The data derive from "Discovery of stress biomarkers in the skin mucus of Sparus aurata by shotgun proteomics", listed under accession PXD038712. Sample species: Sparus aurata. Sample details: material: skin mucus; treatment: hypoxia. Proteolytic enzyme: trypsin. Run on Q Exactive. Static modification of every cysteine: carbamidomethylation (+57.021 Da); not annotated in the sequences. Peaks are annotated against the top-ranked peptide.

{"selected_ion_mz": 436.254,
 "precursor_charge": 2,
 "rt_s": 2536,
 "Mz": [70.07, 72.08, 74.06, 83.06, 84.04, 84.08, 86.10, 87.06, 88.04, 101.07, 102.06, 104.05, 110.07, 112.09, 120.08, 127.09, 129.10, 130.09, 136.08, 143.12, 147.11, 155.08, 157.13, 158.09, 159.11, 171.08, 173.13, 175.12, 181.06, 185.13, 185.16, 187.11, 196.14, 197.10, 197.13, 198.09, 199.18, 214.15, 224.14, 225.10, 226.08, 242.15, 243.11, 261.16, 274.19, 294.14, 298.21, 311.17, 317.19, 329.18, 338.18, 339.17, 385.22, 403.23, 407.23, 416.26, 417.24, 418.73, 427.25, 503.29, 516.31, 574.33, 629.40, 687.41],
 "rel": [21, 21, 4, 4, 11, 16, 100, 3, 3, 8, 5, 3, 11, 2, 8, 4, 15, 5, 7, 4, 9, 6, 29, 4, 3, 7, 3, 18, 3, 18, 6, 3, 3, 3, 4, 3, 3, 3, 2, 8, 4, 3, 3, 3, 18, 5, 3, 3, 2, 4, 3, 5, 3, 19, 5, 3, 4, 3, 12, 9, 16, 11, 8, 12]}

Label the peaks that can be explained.
175.12 [y1 +R], 274.19 [y2 +V], 403.23 [y3 +E], 516.31 [y4 +I], 629.40 [y5 +L], 243.11 [b2 +QN], 158.09 [y1-NH3], 385.22 [y3-H2O], 225.10 [b2-H2O], 226.08 [b2-NH3], 338.18 [b3-H2O], 339.17 [b3-NH3], 101.07 [a1], 427.25 [precursor-H2O^2], 72.08 [imm(V)], 84.04 [imm(E-H2O)], 86.10 [imm(L/I)], 87.06 [imm(N)], 102.06 [imm(E)], 112.09 [imm(R-NH3)]

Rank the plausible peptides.
QNLIEVR, near certain, 99%

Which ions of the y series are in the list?
y1, y2, y3, y4 and y5.

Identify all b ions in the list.
b2.